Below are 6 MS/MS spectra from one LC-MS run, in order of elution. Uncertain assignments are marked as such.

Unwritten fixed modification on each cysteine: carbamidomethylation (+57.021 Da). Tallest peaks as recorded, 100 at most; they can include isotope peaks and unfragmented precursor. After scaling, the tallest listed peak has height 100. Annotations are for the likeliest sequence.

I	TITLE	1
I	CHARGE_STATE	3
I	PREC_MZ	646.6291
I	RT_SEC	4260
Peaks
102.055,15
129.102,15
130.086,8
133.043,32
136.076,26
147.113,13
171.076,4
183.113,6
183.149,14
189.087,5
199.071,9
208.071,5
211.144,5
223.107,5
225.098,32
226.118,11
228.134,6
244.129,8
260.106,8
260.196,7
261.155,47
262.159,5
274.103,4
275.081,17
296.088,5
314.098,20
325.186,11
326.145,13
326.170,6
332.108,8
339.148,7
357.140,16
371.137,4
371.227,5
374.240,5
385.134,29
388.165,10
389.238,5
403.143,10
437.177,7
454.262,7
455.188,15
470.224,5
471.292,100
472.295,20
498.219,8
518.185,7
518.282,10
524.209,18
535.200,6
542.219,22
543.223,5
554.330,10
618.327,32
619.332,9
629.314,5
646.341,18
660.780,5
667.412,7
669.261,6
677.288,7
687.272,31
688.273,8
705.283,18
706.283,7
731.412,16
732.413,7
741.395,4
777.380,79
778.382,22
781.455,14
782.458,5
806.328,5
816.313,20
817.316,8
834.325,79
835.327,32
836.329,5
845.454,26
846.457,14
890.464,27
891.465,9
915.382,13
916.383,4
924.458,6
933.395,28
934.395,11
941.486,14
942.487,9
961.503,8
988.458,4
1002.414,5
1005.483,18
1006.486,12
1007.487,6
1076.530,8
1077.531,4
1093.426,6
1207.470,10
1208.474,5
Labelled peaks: 147.113 is y1, 261.155 is y2, 374.240 is y3, 471.292 is y4, 618.327 is y5, 731.412 is y6, 225.098 is b2, 326.145 is b3, 455.188 is b4, 542.219 is b5, 705.283 is b6, 1207.470 is b10, 660.780 is b11(2+), 129.102 is y1-H2O, 130.086 is y1-NH3, 244.129 is y2-NH3, 454.262 is y4-NH3, 554.330 is y5-CH4SO, 667.412 is y6-CH4SO, 988.458 is y8-H2O, 437.177 is b4-H2O, 524.209 is b5-H2O, 687.272 is b6-H2O, 816.313 is b7-NH3, 915.382 is b8-NH3, 677.288 is a6, 325.186 is int. PIN, 388.165 is int. QVC, 102.055 is immonium E, 133.043 is immonium C(cam), 136.076 is immonium Y, 262.159 is y2 iso1, 472.295 is y4 iso1, 543.223 is b5 iso1, 619.332 is y5 iso1, 688.273 is b6-H2O iso1, 706.283 is b6 iso1, 732.413 is y6 iso1, 817.316 is b7-NH3 iso1, 916.383 is b8-NH3 iso1, 1208.474 is b10 iso1
Assignment: SHTESYQVCS[Formyl]LM[Oxidation]PINK (0.90)
Intensity explained: 47%
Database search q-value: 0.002
Precursor neutral mass: 1936.865 Da

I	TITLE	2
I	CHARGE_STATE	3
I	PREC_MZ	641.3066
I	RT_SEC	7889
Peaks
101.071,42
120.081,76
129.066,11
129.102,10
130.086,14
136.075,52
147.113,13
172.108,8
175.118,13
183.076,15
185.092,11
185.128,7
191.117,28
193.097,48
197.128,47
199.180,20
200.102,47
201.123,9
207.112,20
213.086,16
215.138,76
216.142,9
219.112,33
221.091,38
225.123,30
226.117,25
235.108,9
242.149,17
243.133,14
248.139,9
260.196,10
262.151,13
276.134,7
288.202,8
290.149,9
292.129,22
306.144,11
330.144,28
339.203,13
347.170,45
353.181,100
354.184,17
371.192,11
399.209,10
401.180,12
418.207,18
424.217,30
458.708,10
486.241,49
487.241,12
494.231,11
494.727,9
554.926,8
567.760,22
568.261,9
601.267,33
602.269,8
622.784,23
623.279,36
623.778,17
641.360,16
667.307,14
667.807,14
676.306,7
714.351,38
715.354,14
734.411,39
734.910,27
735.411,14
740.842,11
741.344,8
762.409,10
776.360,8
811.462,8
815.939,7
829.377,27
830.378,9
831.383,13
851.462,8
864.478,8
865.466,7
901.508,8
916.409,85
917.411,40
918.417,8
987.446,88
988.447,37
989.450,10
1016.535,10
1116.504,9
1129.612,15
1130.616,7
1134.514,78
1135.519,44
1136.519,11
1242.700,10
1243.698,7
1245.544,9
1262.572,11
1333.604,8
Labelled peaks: 175.118 is y1, 262.151 is y2, 486.241 is y4, 601.267 is y5, 714.351 is y6, 829.377 is y7, 916.409 is y8, 458.708 is y8(2+), 987.446 is y9, 494.231 is y9(2+), 1134.514 is y10, 567.760 is y10(2+), 1262.572 is y11, 1333.604 is y12, 667.307 is y12(2+), 740.842 is y13(2+), 776.360 is y14(2+), 243.133 is b2, 371.192 is b3, 235.108 is y4-NH3(2+), 292.129 is y5-H2O(2+), 1116.504 is y10-H2O, 1245.544 is y11-NH3, 622.784 is y11-H2O(2+), 623.279 is y11-NH3(2+), 831.383 is y15-H2O(2+), 225.123 is b2-H2O, 353.181 is b3-H2O, 424.217 is b4-H2O, 215.138 is a2, 172.108 is int. QA-CO, 191.117 is int. AF-CO, 200.102 is int. QA, 219.112 is int. AF, 242.149 is int. LQ, 248.139 is int. QF-CO, 276.134 is int. QF, 290.149 is int. AFA, 306.144 is int. FAS, 347.170 is int. QAF, 418.207 is int. QAFA, 101.071 is immonium Q, 120.081 is immonium F, 216.142 is a2 iso1, 354.184 is b3-H2O iso1, 487.241 is y4 iso1, 568.261 is y10(2+) iso1, 602.269 is y5 iso1, 623.778 is y11-NH3(2+) iso1, 667.807 is y12(2+) iso1, 715.354 is y6 iso1, 741.344 is y13(2+) iso1, 830.378 is y7 iso1, 917.411 is y8 iso1, 918.417 is y8 iso2, 988.447 is y9 iso1, 989.450 is y9 iso2, 1135.519 is y10 iso1, 1136.519 is y10 iso2
Assignment: ELQAFAQFASDLDAH[Oxidation]SR (0.50); alternatively none of these (0.50)
Precursor neutral mass: 1920.898 Da

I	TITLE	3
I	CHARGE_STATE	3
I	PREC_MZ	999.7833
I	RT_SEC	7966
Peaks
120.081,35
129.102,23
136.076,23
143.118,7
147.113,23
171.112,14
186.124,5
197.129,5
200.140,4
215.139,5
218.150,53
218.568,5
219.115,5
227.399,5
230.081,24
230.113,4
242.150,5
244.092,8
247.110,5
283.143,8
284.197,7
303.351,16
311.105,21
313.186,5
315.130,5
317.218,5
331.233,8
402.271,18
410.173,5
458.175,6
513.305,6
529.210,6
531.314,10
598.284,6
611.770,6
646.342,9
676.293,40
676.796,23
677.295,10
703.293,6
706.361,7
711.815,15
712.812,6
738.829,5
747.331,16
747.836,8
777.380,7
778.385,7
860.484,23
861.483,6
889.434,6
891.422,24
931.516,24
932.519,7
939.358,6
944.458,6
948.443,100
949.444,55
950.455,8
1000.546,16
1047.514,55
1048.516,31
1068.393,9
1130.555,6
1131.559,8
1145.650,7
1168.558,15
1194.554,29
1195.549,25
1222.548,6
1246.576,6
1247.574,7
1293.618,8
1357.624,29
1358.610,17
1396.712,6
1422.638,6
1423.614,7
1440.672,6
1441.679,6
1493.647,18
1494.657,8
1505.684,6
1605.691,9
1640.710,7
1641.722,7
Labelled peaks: 147.113 is y1, 218.150 is y2, 331.233 is y3, 402.271 is y4, 531.314 is y5, 646.342 is y6, 777.380 is y7, 891.422 is y8, 948.443 is y9, 1047.514 is y10, 171.112 is b2, 284.197 is b3, 129.102 is y1-H2O, 200.140 is y2-H2O, 513.305 is y5-H2O, 143.118 is a2, 186.124 is int. GK, 219.115 is int. AF, 120.081 is immonium F, 136.076 is immonium Y, 778.385 is y7 iso1, 949.444 is y9 iso1, 950.455 is y9 iso2, 1048.516 is y10 iso1
Assignment: GLLEGKYDDMN[Deamidated]EAAFYMVGNMDEAIAK at M+1 (0.90)
Intensity explained: 45%
Precursor neutral mass: 2996.328 Da (M+1 peak)

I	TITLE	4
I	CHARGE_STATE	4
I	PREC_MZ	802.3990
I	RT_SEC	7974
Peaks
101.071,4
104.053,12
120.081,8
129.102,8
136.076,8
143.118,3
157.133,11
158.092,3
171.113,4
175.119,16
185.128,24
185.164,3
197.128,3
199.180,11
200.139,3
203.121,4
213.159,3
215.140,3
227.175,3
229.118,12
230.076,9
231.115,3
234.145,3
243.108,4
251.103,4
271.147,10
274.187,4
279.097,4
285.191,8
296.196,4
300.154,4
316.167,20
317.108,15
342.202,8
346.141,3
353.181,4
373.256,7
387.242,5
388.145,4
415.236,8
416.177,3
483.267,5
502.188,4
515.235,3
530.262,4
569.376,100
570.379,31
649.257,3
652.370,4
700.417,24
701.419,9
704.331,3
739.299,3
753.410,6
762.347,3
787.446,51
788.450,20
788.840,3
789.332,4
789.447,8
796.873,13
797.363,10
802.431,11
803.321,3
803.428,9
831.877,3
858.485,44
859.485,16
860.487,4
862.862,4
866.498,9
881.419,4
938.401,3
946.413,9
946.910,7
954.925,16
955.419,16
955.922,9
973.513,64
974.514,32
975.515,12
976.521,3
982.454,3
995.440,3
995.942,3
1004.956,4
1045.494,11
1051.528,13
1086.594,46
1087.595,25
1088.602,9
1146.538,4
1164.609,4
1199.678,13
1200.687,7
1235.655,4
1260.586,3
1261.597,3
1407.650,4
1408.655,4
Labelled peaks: none
Assignment: unassigned
Precursor neutral mass: 3205.567 Da

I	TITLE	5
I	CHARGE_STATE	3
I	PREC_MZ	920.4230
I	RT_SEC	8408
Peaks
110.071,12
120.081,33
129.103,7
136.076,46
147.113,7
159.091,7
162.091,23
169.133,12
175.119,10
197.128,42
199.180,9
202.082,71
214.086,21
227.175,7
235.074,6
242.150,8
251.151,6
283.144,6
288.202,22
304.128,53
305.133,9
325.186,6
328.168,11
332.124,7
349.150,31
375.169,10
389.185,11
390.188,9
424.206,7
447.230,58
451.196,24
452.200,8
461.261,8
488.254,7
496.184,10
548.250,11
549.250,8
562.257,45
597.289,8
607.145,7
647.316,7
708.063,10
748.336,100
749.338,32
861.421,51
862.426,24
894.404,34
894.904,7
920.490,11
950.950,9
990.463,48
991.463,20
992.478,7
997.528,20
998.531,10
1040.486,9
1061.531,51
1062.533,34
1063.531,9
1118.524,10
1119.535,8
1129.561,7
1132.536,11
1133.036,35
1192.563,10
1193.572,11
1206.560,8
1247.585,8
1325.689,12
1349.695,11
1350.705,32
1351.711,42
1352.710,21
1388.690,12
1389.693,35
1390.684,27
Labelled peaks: 175.119 is y1, 447.230 is y4, 562.257 is y5, 748.336 is y6, 861.421 is y7, 990.463 is y8, 1118.524 is y9, 894.404 is y14(2+), 950.950 is y15(2+), 1132.536 is y18(2+), 202.082 is b2, 349.150 is b3, 496.184 is b4, 332.124 is b3-NH3, 199.180 is int. LI-CO, 227.175 is int. LI, 235.074 is int. M[Oxidation]S, 251.151 is int. IH, 110.071 is immonium H, 120.081 is immonium F, 136.076 is immonium Y, 159.091 is immonium W, 749.338 is y6 iso1, 862.426 is y7 iso1, 894.904 is y14(2+) iso1, 991.463 is y8 iso1, 1119.535 is y9 iso1
Assignment: SNFM[Oxidation]SYLIHSVW[Dioxidation]QQEIWDSNAR (0.80); alternatively none of these (0.20)
Precursor neutral mass: 2758.247 Da

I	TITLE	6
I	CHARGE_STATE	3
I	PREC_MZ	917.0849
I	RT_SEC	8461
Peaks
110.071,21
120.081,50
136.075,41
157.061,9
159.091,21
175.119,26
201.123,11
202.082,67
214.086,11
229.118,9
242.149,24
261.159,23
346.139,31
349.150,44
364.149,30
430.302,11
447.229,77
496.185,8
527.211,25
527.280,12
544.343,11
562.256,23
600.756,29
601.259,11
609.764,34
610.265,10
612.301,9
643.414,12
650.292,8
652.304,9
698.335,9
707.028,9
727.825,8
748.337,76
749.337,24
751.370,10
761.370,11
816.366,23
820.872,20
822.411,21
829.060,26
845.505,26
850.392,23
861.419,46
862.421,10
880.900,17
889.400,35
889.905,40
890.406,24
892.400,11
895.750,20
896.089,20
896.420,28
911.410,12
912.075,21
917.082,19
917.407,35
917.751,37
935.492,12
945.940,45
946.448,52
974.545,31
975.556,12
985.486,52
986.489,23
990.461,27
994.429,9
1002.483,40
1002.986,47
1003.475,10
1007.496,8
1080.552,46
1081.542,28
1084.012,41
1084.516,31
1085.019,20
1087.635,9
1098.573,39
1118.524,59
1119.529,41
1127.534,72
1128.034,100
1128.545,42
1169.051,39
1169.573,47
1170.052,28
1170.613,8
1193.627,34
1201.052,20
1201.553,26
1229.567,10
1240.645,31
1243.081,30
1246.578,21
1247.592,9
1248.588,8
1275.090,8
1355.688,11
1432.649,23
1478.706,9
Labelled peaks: none
Assignment: unassigned
Precursor neutral mass: 2748.233 Da

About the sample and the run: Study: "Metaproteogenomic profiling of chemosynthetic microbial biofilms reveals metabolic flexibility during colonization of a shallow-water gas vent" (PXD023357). The sample: organism: microbial mat metagenome (Epsilon- and Gammaproteobacteria); material: filamentous microbial biofilm; setting: shallow-water marine gas vent, about 3 m depth; extract: total protein, Laemmli buffer and urea, in-gel trypsin digest; method: label-free nanoLC-MS/MS, C18, Q Exactive HF, data-dependent acquisition. Digestion enzyme: trypsin.